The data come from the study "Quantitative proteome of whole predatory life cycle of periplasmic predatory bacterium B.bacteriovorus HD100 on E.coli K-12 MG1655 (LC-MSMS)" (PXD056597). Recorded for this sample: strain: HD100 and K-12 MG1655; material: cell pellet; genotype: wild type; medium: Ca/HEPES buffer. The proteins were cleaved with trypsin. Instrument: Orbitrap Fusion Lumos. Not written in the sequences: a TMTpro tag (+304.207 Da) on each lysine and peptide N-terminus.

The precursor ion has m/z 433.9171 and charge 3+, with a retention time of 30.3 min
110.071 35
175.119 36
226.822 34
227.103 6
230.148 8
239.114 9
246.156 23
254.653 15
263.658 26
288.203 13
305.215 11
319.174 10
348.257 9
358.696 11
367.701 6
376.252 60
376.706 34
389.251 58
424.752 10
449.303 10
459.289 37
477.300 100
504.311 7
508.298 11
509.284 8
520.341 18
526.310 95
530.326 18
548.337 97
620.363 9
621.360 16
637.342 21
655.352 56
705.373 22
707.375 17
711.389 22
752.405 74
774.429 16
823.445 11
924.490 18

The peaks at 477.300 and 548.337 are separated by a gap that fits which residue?
Between the peaks lies a gap of 71.037, matching alanine (A), for which the residue mass is 71.037.

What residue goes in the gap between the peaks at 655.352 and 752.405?
The gap amounts to 97.053; the matching residue is proline (P) at residue mass 97.053.

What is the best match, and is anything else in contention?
{"ATAPEHTIR": 0.99}

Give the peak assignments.
110.071,imm H
175.119,y_1
227.103,int. PE
239.114,int. HT
254.653,y_4-H2O^2+
263.658,y_4^2+
288.203,y_2
305.215,cleaved tag
319.174,y_5-H2O^2+
348.257,a_1
367.701,y_6-H2O^2+
376.252,b_1
376.706,y_6^2+
389.251,y_3
449.303,a_2
459.289,b_2-H2O
477.300,b_2
508.298,y_4-H2O
509.284,y_4-NH3
520.341,a_3
526.310,y_4
530.326,b_3-H2O
548.337,b_3
637.342,y_5-H2O
655.352,y_5
752.405,y_6
774.429,b_5
823.445,y_7
924.490,y_8